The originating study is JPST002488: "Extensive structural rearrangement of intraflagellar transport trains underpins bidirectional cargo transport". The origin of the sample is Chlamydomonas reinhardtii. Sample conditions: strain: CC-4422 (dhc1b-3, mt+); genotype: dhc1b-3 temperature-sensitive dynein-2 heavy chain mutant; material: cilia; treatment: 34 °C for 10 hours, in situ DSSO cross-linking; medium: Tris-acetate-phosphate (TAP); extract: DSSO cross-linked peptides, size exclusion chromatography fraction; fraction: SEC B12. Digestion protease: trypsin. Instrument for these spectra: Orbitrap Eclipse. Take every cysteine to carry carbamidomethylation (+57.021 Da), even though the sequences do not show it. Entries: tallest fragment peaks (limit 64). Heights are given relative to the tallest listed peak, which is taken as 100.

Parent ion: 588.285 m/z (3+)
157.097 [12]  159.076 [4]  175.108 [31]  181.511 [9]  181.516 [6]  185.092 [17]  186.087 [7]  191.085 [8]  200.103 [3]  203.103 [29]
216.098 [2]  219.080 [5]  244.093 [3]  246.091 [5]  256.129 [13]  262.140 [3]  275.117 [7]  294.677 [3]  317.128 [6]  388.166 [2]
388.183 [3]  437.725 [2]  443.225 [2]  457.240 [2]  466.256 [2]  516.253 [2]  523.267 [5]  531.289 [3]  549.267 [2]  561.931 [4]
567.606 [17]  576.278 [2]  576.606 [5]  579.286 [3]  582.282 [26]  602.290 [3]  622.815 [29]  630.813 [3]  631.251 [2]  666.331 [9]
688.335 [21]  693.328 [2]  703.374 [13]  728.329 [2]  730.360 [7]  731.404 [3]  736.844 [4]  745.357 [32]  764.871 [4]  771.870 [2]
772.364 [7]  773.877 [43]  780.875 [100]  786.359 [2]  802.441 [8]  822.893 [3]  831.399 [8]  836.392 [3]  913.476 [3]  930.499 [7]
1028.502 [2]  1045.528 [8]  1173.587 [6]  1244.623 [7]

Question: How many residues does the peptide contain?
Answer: It contains 16 residues.

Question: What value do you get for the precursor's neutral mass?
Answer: (m/z − 1.00728) × 3 = 1761.833 Da.

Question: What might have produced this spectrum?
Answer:
* TTANMAQDQVDGRLDK 0.99

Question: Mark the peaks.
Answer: 175.108 [a2], 185.092 [b2-18], 186.087 [AN internal], 200.103 [AQ internal], 203.103 [b2], 216.098 [QD-28 internal], 244.093 [QD internal], 246.091 [NM internal], 256.129 [b3-18], 262.140 [y2], 294.677 [y5^2], 317.128 [ANM internal], 388.166 [ANMA internal], 388.183 [b4], 457.240 [y8-17^2], 523.267 [y9^2], 582.282 [parent-18^3], 622.815 [y11^2], 688.335 [y12^2], 703.374 [y6], 736.844 [y13-17^2], 745.357 [y13^2], 771.870 [y14-18^2], 772.364 [y14-17^2], 780.875 [y14^2], 802.441 [y7], 822.893 [y15-17^2], 831.399 [y15^2], 913.476 [y8-17], 930.499 [y8], 1028.502 [y9-17], 1045.528 [y9], 1173.587 [y10], 1244.623 [y11]